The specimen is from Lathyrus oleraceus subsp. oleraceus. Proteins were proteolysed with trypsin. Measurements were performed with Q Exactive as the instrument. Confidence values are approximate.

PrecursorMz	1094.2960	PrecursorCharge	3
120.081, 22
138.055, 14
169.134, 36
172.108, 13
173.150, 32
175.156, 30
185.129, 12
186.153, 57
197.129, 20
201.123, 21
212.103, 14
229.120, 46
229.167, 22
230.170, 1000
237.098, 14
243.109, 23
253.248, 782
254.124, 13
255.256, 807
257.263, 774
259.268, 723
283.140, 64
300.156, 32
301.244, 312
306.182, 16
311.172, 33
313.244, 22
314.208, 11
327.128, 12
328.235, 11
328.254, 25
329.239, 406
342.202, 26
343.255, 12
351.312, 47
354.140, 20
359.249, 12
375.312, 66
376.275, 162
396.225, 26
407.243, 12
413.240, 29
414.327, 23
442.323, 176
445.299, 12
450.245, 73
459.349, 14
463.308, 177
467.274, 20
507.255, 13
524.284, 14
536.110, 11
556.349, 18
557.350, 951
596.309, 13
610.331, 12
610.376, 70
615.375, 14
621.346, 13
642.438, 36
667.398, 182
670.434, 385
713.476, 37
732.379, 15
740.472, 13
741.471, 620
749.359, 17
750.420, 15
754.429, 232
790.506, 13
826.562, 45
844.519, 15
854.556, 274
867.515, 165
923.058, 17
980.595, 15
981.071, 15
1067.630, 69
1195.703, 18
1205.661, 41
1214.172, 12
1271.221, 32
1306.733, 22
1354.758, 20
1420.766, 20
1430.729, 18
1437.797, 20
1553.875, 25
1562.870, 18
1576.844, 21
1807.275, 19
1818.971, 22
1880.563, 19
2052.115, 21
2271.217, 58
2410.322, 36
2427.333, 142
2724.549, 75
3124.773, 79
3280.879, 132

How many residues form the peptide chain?
26 residues.

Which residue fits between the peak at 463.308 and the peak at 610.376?
Between the peaks lies a gap of 147.068, matching phenylalanine (F), for which the residue mass is 147.068.

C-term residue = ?
Lysine (K).

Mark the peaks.
376.275 [y1 +K[+229.1629]] | 463.308 [y2 +S] | 610.376 [y3 +F] | 667.398 [y4 +G] | 754.429 [y5 +S] | 867.515 [y6 +L] | 980.595 [y7 +I] | 1067.630 [y8 +S] | 1437.797 [y11 +NQQ] | 2427.333 [y20] | 1214.172 [y20^2+] | 2724.549 [y23 +LAI] | 329.239 [b1 +[+229.1629]-V] | 442.323 [b2 +L] | 557.350 [b3 +D] | 670.434 [b4 +L] | 741.471 [b5 +A] | 854.556 [b6 +I] | 359.249 [y1-NH3] | 445.299 [y2-H2O] | 1306.733 [y10-NH3] | 1420.766 [y11-NH3] | 2410.322 [y20-NH3] | 1205.661 [y20-NH3^2+] | 301.244 [a1] | 414.327 [a2] | 642.438 [a4] | 713.476 [a5] | 826.562 [a6] | 3280.879 [precursor] | 169.134 [internal PV-CO] | 185.129 [internal LA] | 197.129 [internal PV] | 201.123 [internal SI] | 229.120 [internal LD] | 243.109 [internal QN] | 283.140 [internal PGQ] | 300.156 [internal DLA] | 311.172 [internal PVN] | 314.208 [internal SIL] | 342.202 [internal LDL] | 396.225 [internal PGQI] | 413.240 [internal LDLA] | 467.274 [internal PVNR] | 524.284 [internal PGQIQ] | 621.346 [internal PVNRPG] | 120.081 [imm F] | 230.170 [tag ion]

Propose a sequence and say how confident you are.
[+229.1629]-VLDLAIPVNRPGQIQNQQSILSGFSK[+229.1629]
P(correct): 0.99

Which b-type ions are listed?
b1, b2, b3, b4, b5 and b6.

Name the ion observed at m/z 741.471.
The m/z 741.471 peak is b5, meaning the first 5 residues (VLDLA), charge 1+.